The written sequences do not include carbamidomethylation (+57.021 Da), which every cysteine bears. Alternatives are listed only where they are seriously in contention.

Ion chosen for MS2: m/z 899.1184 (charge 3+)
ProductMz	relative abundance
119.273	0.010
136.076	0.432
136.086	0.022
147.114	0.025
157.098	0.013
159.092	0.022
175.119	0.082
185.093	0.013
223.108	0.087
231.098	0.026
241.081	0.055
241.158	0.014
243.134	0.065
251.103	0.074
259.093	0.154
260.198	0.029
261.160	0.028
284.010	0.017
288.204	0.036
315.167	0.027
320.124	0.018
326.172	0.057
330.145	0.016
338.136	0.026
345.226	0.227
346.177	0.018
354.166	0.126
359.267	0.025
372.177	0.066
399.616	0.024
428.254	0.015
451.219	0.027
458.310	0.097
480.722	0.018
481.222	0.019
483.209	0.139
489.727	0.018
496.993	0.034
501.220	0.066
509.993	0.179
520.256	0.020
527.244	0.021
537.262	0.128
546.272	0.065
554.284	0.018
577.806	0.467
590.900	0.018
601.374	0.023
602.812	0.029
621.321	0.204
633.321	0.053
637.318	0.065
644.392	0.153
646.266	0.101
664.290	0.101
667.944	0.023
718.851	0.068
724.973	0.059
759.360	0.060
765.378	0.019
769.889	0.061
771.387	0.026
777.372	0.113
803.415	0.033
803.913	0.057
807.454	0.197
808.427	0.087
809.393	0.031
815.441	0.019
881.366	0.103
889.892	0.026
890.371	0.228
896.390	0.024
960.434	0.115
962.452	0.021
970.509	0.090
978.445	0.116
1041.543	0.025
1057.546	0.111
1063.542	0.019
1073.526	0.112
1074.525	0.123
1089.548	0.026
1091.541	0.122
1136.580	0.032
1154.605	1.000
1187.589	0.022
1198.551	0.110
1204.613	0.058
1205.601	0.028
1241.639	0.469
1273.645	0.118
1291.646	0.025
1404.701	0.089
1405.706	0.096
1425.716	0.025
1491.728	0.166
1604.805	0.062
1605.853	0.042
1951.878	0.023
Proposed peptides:
- EEIEYLNSILSYSPSYYWIGIR, very high, 99%
Calculated mass: 2694.3217 Da
Protein match: E-selectin (SELE, P16581)
Organism: Homo sapiens
Residues the ladder does not order: N7-S8
Identified fragments:
136.076 → imm. Y
157.098 → internal-SP-CO
159.092 → imm. W
175.119 → y1+
185.093 → internal-SP
223.108 → internal-SY-CO
231.098 → a2+
241.081 → b2-H2O+
243.134 → internal-EI
251.103 → internal-SY
259.093 → b2+
288.204 → y2+
315.167 → internal-LNS
320.124 → internal-SYS-H2O
338.136 → internal-SYS
345.226 → y3+
354.166 → b3-H2O+
372.177 → b3+
428.254 → internal-LNSI
451.219 → internal-LSYS
458.310 → y4+
483.209 → b4-H2O+
501.220 → b4+
520.256 → internal-YWIG
577.806 → y9++
621.321 → y10++
644.392 → y5+
664.290 → b5+
759.360 → b6-H2O+
777.372 → b6+
807.454 → y6+
960.434 → b8-H2O+
970.509 → y7+
978.445 → b8+
1057.546 → y8+
1073.526 → b9-H2O+
1074.525 → b9-H2O+ M+1
1089.548 → y18-NH3++
1154.605 → y9+
1187.589 → b10-NH3+
1204.613 → b10+
1241.639 → y10+
1273.645 → b11-H2O+
1291.646 → b11+
1404.701 → y11+
1405.706 → y11+ M+1
1491.728 → y12+
1604.805 → y13+

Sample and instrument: The material is from Homo sapiens. Protease: trypsin. Precursor fragmentation: HCD.